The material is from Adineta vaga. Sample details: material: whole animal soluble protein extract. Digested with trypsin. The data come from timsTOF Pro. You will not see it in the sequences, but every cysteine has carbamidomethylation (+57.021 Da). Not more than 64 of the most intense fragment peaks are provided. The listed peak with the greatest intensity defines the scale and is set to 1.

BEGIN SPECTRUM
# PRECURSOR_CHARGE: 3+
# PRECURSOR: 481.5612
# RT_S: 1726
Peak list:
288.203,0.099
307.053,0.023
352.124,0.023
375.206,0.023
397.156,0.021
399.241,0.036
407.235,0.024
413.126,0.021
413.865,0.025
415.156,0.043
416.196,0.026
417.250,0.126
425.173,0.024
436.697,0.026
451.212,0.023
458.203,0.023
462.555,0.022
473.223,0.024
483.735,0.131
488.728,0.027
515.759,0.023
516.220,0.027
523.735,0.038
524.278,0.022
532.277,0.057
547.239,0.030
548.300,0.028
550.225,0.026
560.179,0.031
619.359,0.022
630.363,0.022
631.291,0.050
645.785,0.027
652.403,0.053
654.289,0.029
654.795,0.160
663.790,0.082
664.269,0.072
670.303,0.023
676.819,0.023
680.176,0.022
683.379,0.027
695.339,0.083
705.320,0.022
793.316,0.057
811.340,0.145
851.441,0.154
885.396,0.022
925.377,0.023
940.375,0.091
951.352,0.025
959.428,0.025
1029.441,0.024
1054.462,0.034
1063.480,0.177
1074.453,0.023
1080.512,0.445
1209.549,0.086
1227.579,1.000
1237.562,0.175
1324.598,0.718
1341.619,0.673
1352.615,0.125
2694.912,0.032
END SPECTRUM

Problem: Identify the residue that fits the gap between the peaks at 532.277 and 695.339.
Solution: Delta = 163.062; match: tyrosine (Y) (residue mass 163.063).

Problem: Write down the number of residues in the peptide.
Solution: A total of 11 residues.

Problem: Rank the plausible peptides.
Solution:
- TNFNDRYDELR [99%]

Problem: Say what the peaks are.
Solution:
  288.203 y2
  417.250 y3
  532.277 y4
  695.339 y5
  851.441 y6
  483.735 y7++
  1080.512 y8
  1227.579 y9
  1341.619 y10
  399.241 y3-H2O
  1063.480 y8-NH3
  1209.549 y9-H2O
  1324.598 y10-NH3
  550.225 int(DRYD)

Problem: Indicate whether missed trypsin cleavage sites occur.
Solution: 1 (after R6).

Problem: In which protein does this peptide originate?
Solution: 60S ribosomal protein L7a (XAT740_LOCUS61673, A0A816HDB1, Adineta ricciae), residues 250 to 260; number of other genes with the same peptide: 9.

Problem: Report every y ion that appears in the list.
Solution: y2, y3, y4, y5, y6, y7, y8, y9 and y10.